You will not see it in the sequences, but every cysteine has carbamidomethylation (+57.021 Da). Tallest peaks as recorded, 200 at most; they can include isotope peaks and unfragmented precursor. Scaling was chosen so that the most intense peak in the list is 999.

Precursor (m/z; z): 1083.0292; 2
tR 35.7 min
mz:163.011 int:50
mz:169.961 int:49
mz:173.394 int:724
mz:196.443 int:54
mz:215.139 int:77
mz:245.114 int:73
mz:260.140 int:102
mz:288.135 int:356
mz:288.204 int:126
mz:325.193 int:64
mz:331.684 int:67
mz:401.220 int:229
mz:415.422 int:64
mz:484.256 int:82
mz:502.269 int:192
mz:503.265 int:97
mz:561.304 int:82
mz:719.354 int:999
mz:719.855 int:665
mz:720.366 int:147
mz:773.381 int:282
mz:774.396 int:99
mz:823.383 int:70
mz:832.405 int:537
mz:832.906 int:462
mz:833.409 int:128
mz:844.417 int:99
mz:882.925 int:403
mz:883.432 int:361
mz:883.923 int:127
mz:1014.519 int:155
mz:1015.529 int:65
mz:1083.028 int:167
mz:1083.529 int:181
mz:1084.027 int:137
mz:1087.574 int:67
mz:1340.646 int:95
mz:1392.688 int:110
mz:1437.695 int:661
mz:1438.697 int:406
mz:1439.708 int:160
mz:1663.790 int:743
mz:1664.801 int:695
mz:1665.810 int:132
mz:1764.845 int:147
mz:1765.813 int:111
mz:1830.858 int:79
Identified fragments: {"288.20": "y2 +IR", "561.30": "y5 +TGD", "773.38": "y7 +PD", "844.42": "y8 +A", "1014.52": "y10 +GL", "1340.65": "y13 +PND", "1437.70": "y14 +P", "719.35": "y14^2", "1663.79": "y16 +PE", "832.41": "y16^2", "1764.85": "y17 +T", "882.93": "y17^2", "288.14": "b2 +TW", "401.22": "b3 +I", "502.27": "b4 +T", "1392.69": "b13", "484.26": "b4-H2O", "260.14": "a2", "1083.03": "prec^2", "215.14": "internal IT", "719.86": "y14^2 13C", "832.91": "y16^2 13C", "833.41": "y16^2 13C2", "883.43": "y17^2 13C", "1015.53": "y10 13C", "1083.53": "prec^2 13C", "1084.03": "prec^2 13C2", "1438.70": "y14 13C", "1439.71": "y14 13C2", "1664.80": "y16 13C", "1665.81": "y16 13C2"}
Hits:
1. TWITPEPPNDGLAPDTGDIR [very high]
Modified residues: none
Molecular formula: C95H145N25O33
Calculated mass: 2164.0437 Da
Matched intensity: 82%
Backbone bonds with an ion: 10 of 19
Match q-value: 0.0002
Protein match: DinB superfamily protein (FEAC_25390, A0A0D8FTV7)
Protein positions: 2-21
Protein's organism: Ferrimicrobium acidiphilum
Neutral mass: 2164.044 Da

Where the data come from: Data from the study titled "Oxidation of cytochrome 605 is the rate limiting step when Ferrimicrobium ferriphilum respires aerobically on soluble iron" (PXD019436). organism=Ferrimicrobium acidiphilum DSM 19497. Sample details: run type: fraction series; strain: DSM 19497; material: cells; fraction: basic reverse phase fraction 07. Digestion protease: trypsin. For these measurements the instrument was Orbitrap Fusion and fragmentation was done by HCD.